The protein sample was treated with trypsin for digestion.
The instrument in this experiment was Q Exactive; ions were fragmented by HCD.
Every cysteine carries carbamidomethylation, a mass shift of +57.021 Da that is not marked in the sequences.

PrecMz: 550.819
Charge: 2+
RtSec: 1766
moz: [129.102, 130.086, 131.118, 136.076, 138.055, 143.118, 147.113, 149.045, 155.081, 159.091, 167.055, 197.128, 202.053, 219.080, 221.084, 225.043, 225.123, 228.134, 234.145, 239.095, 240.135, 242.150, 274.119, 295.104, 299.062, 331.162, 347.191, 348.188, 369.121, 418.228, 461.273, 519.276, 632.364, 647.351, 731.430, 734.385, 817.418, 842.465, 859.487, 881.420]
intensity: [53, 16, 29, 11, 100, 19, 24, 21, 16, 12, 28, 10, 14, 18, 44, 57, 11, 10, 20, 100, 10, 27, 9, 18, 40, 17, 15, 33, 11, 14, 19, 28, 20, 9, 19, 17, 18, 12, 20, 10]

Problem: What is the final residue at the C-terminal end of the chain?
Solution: K, that is, lysine.

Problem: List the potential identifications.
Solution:
#1 IQQVITAAEK | 0.99

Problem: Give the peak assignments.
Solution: y1-H2O = 129.102, y1-NH3 = 130.086, y1 = 147.113, b2-NH3 = 225.123, b2 = 242.150, y3 = 347.191, y4 = 418.228, y5 = 519.276, y6 = 632.364, y7 = 731.430, y8-NH3 = 842.465, y8 = 859.487
Probable co-eluting peptide: AM(ox)M(ox)SWINSK/2 at m/z 550.25, with b2 = 219.080, y2 = 234.145, y3 = 348.188, y4 = 461.273, y5 = 647.351, y6 = 734.385, y7 = 881.420